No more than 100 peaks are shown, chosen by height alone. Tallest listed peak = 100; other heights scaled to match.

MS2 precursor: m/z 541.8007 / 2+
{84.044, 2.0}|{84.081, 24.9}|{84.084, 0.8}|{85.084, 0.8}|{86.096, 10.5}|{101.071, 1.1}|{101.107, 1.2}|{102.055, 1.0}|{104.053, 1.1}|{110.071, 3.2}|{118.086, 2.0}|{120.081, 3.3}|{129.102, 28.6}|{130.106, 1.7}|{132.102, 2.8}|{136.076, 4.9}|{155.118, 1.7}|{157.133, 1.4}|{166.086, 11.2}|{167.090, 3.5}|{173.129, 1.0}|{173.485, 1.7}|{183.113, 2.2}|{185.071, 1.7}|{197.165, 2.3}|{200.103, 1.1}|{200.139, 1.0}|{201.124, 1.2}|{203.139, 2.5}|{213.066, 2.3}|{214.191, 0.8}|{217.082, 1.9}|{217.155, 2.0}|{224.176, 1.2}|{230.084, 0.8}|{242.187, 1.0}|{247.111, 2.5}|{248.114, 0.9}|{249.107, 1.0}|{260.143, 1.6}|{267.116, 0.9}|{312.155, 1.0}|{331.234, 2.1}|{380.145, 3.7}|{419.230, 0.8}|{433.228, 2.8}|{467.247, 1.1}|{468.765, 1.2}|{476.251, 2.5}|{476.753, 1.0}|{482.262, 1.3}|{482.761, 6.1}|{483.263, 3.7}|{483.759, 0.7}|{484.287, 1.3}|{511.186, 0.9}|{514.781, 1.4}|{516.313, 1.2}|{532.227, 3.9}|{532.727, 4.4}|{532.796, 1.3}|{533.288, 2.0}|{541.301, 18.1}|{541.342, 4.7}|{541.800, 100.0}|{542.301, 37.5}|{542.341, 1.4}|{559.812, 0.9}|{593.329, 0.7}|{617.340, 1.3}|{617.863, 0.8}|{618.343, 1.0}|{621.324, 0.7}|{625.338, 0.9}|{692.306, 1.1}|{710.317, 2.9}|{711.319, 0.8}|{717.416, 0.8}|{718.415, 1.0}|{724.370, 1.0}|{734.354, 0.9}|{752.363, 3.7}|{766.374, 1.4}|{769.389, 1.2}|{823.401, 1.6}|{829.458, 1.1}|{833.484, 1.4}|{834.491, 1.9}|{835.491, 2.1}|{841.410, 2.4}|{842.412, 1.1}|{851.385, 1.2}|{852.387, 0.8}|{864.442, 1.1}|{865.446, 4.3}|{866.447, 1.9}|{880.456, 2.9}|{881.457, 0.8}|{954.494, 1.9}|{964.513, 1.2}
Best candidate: KLSEYMKAL
Probability: 0.99
Modifications: none | Elemental formula: C49H83N11O14S | Theoretical neutral mass: 1081.5842 Da | Backbone bonds with an ion: 7 of 8 | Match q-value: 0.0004 | Protein: Protein RUFY3 (RUFY3, Q7L099) | Residues: 175-183 | Observed mass: 1081.587 Da | Residues the ladder does not order: S3-E4
Fragment annotation: 541.80 precursor++ | 542.30 precursor++ isotope | 84.08 Imm-K-NH3 | 86.10 Imm-L/I | 136.08 Imm-Y | 380.15 int SEY | 752.36 b6 | 880.46 b7 | 132.10 y1 | 203.14 y2 | 476.25 b8++ | 841.41 y7 | 331.23 y3 | 84.04 Imm-E-H2O | 533.29 precursor-NH3++ | 954.49 y8 | 823.40 y7-H2O | 532.80 precursor-H2O++ | 101.11 a1 | 224.18 b2-H2O | 104.05 Imm-M | 467.25 b8-H2O++ | 842.41 y7 isotope | 724.37 a6 | 476.75 b8++ isotope | 242.19 b2 | 102.06 Imm-E | 625.34 y5 | 511.19 int SEYM | 734.35 b6-H2O | 881.46 b7 isotope | 85.08 Imm-K-NH3 isotope | 214.19 a2 | 593.33 a5 | 621.32 b5

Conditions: The sample originates from Homo sapiens. Experimental condition: run type: fraction series; strain: SK-N-MC expressing HLA-A*02:01; material: cells; health: Ewing sarcoma; treatment: interferon gamma; dose: 100 IU/mL; time: 24 h; extract: HLA class I peptides (bb7.2 immunoprecipitation); fraction: 1. A protease was not used on the sample before the peptides were measured. The peptide ions were fragmented by HCD; the mass spectrometer was Orbitrap Fusion.